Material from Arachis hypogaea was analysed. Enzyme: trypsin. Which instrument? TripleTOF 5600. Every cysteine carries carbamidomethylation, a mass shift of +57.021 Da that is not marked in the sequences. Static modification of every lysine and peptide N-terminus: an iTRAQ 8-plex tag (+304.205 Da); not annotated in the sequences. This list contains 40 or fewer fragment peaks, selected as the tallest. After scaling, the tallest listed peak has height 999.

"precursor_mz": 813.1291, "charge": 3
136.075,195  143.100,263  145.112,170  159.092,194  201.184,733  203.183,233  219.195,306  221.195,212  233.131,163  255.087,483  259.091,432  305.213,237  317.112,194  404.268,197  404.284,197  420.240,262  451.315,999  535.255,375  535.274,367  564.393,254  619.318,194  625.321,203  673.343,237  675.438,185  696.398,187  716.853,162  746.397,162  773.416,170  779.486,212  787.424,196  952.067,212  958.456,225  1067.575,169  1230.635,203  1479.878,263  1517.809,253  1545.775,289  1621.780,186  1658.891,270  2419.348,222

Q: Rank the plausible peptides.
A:
1) DDLRLPTDDSLLSQIK: 0.99

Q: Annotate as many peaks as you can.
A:
- 305.21: intact tag
- 420.24: b1
- 451.32: y1
- 535.27: b2
- 564.39: y2
- 673.34: b9 2+
- 675.44: y3-NH3
- 716.85: b10 2+
- 773.42: b11 2+
- 779.49: y4
- 787.42: b4-NH3
- 952.07: y14 2+
- 1230.64: b8
- 1517.81: a11
- 1545.78: b11
- 1658.89: b12

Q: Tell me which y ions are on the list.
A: y1, y2, y4 and y14.

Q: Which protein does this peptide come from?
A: Eukaryotic translation initiation factor 5A (Ahy_B01g056772, A0A445AZP6), residues 113 to 128.